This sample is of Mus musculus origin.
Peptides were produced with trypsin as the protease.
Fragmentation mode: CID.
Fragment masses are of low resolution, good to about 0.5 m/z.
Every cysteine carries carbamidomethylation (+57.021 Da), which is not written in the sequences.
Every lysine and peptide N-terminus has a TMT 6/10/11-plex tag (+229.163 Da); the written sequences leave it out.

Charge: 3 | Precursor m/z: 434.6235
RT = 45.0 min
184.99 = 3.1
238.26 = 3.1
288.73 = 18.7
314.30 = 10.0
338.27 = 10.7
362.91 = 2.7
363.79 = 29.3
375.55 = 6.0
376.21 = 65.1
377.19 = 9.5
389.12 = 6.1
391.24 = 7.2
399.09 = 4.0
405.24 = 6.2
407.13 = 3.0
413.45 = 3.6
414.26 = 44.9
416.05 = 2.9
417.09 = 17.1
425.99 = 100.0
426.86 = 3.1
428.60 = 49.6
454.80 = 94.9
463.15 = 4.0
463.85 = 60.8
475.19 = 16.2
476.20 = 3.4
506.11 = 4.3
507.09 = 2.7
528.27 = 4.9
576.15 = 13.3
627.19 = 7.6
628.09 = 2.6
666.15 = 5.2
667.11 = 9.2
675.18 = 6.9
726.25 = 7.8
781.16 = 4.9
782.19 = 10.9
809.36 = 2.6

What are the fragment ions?
376.21 y1 +K
475.19 y2 +V
576.15 y3 +T
288.73 y3++
675.18 y4 +V
338.27 y4++
528.27 b3 +AQV
627.19 b4 +V
314.30 b4++
726.25 b5 +V
363.79 b5++
414.26 b6++ +T
463.85 b7++ +V
809.36 b6-H2O
454.80 b7-H2O++
428.60 prec-H2O+++
377.19 y1 M+1
476.20 y2 M+1
628.09 b4 M+1

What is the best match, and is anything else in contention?
1. AQVVVTVK (99%)

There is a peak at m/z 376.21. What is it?
The m/z 376.21 peak is y1, meaning the last residue (K), charge 1+.